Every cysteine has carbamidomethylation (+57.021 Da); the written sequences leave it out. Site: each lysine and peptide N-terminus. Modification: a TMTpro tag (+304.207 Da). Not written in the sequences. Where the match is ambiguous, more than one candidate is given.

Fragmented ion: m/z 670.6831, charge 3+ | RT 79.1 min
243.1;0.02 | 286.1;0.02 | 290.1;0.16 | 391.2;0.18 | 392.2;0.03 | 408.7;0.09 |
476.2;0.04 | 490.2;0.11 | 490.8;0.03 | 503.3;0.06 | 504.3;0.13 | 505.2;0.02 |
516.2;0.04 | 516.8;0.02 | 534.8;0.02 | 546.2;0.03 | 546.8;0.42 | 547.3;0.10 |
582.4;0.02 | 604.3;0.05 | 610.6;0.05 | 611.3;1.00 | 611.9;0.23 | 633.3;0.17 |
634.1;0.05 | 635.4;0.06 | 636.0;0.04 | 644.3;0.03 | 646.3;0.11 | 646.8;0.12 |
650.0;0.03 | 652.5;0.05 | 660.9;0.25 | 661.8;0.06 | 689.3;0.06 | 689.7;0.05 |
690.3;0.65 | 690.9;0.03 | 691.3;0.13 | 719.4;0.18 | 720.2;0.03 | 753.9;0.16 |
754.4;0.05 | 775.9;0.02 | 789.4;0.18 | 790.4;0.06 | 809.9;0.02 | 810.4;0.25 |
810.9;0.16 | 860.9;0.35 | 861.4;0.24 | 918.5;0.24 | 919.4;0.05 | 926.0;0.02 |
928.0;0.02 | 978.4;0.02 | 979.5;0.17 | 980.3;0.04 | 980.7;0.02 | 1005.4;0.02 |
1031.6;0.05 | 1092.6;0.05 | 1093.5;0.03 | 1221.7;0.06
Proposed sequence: AEVDPYLEVGEITDR
Reliability: confident, 99%
Also possible: none in contention
Modifications: only the fixed ones
Precursor error: -0.2 ppm
Explained intensity: 72%
Bond coverage: 11 of 14
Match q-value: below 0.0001
Source protein: UbiD family decarboxylase associated with menaquinone via futalosine (KY5_4600, A0A291QDH7)
Marked peaks: 611.3 -> b8++, 690.3 -> y6, 546.8 -> b7++, 860.9 -> b13++, 660.9 -> b9++, 810.4 -> b12++, 918.5 -> y8, 789.4 -> y7, 391.2 -> y3, 719.4 -> b4, 633.3 -> y5, 979.5 -> b6, 290.1 -> y2, 504.3 -> y4, 490.2 -> b6++, 646.3 -> y11++, 408.7 -> b5++, 689.3 -> b10++, 1221.7 -> b8, 790.4 -> y7 isotope, 604.3 -> b3, 919.4 -> y8 isotope, 1092.6 -> b7, 634.1 -> y5 isotope, 1031.6 -> y9, 516.2 -> y9++, 980.3 -> b6 isotope, 720.2 -> b4 isotope, 392.2 -> y3 isotope, 1093.5 -> b7 isotope

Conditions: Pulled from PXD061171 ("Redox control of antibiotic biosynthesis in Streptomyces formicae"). The sample originates from Streptomyces formicae. Recorded for this sample: material: whole-cell biomass; medium: SFM agar; time: 5 days growth. Digestion of the proteins employed trypsin. The mass spectrometer used was Orbitrap Eclipse, with CID as the fragmentation method. Fragment masses are of low resolution, good to about 0.5 m/z.